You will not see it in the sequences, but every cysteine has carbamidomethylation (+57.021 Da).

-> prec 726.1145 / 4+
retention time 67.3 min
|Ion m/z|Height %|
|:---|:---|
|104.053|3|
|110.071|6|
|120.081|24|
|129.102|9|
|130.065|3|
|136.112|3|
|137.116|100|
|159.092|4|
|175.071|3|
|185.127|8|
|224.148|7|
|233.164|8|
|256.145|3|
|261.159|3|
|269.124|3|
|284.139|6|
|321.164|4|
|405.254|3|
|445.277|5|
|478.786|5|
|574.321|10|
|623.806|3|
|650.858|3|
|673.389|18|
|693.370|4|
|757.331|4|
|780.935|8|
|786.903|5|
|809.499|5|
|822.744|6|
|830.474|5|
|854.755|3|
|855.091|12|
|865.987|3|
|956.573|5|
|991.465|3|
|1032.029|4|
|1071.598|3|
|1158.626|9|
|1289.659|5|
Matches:
1. DSK[Label:13C(6)15N(2)]PPGNLK[Label:13C(6)15N(2)]ECSPWMSDFK[Label:13C(6)15N(2)]VEFLR[Label:13C(6)15N(4)] | 0.99
Calculated mass: 2900.4291 Da | Explained intensity: 51% | Backbone bonds with an ion: 12 of 23 | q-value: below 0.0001 | Protein match: DNA-dependent protein kinase catalytic subunit (PRKDC, P78527) | Position in protein: 3673-3696 | Order taken from the database: D1-K3, P5-S12, P13-W14, F22-L23
Assigned peaks:
104.053  immonium M
120.081  immonium F
159.092  immonium W
175.071  a2
185.127  y1
224.148  internal SK[Label:13C(6)15N(2)]
233.164  internal FL-CO
256.145  internal PW-CO
261.159  internal FL
269.124  internal PGN
284.139  internal PW
321.164  b3-H2O
405.254  y6^2+
445.277  y3
478.786  y7^2+
574.321  y4
673.389  y5
786.903  y12^2+
809.499  y6
822.744  y20^3+
855.091  y21^3+
956.573  y7
1071.598  y8
1158.626  y9
1289.659  y10

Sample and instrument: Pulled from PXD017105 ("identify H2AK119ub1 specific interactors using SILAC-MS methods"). Sample source (organism): Homo sapiens. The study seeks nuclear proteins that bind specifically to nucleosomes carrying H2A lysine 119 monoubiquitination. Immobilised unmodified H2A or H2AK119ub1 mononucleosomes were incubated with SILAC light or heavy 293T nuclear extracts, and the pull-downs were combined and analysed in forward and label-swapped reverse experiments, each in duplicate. Experimental condition: strain: HEK293T; material: nuclear extract pull-down; extract: mononucleosome pull-down, in-gel digest; bait: H2AK119ub1 mononucleosome and unmodified H2A mononucleosome mixed. The proteins were cleaved with trypsin. MS instrument: Q Exactive | fragmentation: HCD.